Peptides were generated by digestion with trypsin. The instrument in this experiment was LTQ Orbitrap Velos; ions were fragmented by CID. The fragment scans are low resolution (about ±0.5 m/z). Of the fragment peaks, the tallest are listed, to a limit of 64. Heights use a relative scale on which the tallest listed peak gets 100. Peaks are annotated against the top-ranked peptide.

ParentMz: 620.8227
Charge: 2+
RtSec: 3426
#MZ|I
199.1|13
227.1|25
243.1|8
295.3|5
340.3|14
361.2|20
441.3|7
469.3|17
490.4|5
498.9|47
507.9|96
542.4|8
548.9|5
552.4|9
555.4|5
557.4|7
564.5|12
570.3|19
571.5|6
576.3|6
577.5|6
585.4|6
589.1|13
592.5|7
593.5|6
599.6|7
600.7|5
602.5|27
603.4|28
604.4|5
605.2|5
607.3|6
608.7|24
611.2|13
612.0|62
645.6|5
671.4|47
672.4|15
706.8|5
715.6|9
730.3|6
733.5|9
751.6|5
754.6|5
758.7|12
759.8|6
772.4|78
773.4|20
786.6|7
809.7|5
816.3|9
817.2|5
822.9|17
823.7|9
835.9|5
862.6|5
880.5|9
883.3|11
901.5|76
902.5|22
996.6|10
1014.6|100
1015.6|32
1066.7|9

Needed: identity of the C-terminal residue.
Arginine, written R.

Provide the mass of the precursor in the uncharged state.
M = (m/z − 1.00728) × 2 = 1239.631 Da.

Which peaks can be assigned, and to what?
- y2, 361.2
- y4, 671.4
- y5, 772.4
- y6, 901.5
- y7, 1014.6
- y7²⁺, 507.9
- y8²⁺, 564.5
- b2, 227.1
- b3, 340.3
- b4, 469.3
- b5, 570.3
- b6, 733.5
- b7, 880.5
- b8, 1066.7
- y6-H2O, 883.3
- y7-H2O²⁺, 498.9
- b5-H2O, 552.4
- b7-H2O, 862.6
- a2, 199.1
- a4, 441.3
- a5, 542.4
- prec-H2O²⁺, 612.0
- b5 M+1, 571.5
- y4 M+1, 672.4
- y5 M+1, 773.4
- y6 M+1, 902.5
- y7 M+1, 1015.6

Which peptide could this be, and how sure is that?
LLLETYM[Oxidation]WR
Confidence: high

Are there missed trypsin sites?
No site was missed.